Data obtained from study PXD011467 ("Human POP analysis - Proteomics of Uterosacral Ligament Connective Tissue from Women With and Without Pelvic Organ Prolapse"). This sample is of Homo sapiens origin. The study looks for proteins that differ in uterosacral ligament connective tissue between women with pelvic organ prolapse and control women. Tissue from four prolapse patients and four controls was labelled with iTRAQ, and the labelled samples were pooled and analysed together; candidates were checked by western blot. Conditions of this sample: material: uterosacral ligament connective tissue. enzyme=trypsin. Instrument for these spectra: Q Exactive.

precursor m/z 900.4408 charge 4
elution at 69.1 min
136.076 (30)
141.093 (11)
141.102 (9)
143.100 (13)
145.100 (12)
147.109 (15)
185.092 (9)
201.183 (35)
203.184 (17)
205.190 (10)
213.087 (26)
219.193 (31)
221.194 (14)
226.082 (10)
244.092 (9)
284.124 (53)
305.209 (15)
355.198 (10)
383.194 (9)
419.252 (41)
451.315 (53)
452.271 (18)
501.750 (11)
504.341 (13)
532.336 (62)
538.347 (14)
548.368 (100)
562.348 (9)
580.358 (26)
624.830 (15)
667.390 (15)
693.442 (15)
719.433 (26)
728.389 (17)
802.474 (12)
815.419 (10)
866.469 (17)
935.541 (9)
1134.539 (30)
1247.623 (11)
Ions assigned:
ion	m/z
y1	451.315
b6 2+	501.750
y2	538.347
y3	667.390
Suggested sequence: [iTRAQ8plex]-SHC[Carbamidomethyl]IAEVENDEM[Oxidation]PADLPSLAADFVESK[iTRAQ8plex]
Assignment confidence: 0.60
Neutral mass: 3597.734 Da